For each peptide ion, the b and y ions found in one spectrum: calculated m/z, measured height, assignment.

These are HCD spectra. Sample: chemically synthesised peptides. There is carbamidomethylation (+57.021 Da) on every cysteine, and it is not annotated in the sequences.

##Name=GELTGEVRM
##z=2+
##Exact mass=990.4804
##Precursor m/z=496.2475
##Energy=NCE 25
150.0583 2.3 "y1"
187.0713 36.8 "b2"
300.1554 21.9 "b3"
306.1594 6.3 "y2"
346.6734 3.3 "y6(2+)"
401.2031 17.0 "b4"
403.2155 28.1 "y7(2+)"
405.2278 10.6 "y3"
421.7220 1.9 "b8(2+)"
458.2245 1.0 "b5"
467.7368 11.2 "y8(2+)"
534.2704 7.2 "y4"
587.2672 1.2 "b6"
591.2919 72.7 "y5"
686.3356 1.0 "b7"
692.3396 100.0 "y6"
805.4236 35.6 "y7"
842.4366 3.0 "b8"
$$$$

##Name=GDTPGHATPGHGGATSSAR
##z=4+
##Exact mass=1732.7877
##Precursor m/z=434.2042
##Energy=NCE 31
173.0557 23.8 "b2"
175.1190 12.5 "y1"
210.6137 1.3 "y4(2+)"
246.1561 7.4 "y2"
261.1375 1.6 "y5(2+)"
274.1034 6.6 "b3"
333.1881 22.1 "y3"
420.2201 33.3 "y4"
422.2070 43.6 "y9(2+)"
436.2131 34.1 "y14(3+)"
450.7177 8.4 "y10(2+)"
455.2202 17.1 "y15(3+)"
487.5712 46.3 "y16(3+)"
499.2441 68.5 "y11(2+)"
521.2537 31.7 "y17(3+)"
521.2678 31.7 "y5"
549.7679 22.2 "y12(2+)"
585.2865 7.3 "y13(2+)"
592.3049 11.6 "y6"
649.3264 32.5 "y7"
653.8160 4.9 "y14(2+)"
682.3267 11.8 "y15(2+)"
706.3478 100.0 "y8"
730.8531 3.3 "y16(2+)"
843.4067 3.9 "y9"
900.4282 5.8 "y10"
997.4810 17.7 "y11"
1098.5287 1.3 "y12"
$$$$

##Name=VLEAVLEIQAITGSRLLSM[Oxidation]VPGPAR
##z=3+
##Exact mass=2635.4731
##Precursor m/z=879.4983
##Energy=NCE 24
175.1190 2.2 "y1"
213.1598 37.6 "b2"
342.2024 21.2 "b3"
343.2088 5.9 "y3"
400.2303 1.6 "y4"
413.2395 42.5 "b4"
497.2831 13.3 "y5"
512.3079 33.4 "b5"
606.8477 1.5 "y11(2+)"
625.3920 14.7 "b6"
650.3637 3.1 "y12(2+)"
678.8745 14.7 "y13(2+)"
729.3983 14.6 "y14(2+)"
754.4345 13.0 "b7"
785.9403 11.1 "y15(2+)"
821.4589 21.0 "y16(2+)"
830.4189 4.5 "y8"
867.5186 6.8 "b8"
885.4882 38.4 "y17(2+)"
942.0302 38.2 "y18(2+)"
943.5030 5.9 "y9"
1006.5515 65.7 "y19(2+)"
1056.5870 2.4 "y10"
1063.0935 100.0 "y20(2+)"
1066.6143 3.2 "b10"
1112.6277 36.2 "y21(2+)"
1148.1462 30.8 "y22(2+)"
1179.6984 2.0 "b11"
1212.6676 39.0 "y23(2+)"
1212.6881 39.0 "y11"
$$$$

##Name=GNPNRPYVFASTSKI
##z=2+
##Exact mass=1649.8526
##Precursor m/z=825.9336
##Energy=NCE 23
260.1969 41.6 "y2"
347.2289 20.2 "y3"
535.3086 16.5 "y5"
539.2685 13.2 "b5"
606.3457 13.0 "y6"
696.3387 13.7 "b13(2+)"
740.4014 34.8 "y13(2+)"
753.4141 14.9 "y7"
760.3862 100.0 "b14(2+)"
898.4530 25.6 "b8"
1116.5585 24.6 "b10"
1203.5906 23.6 "b11"
1304.6382 35.0 "b12"
1391.6703 44.9 "b13"
$$$$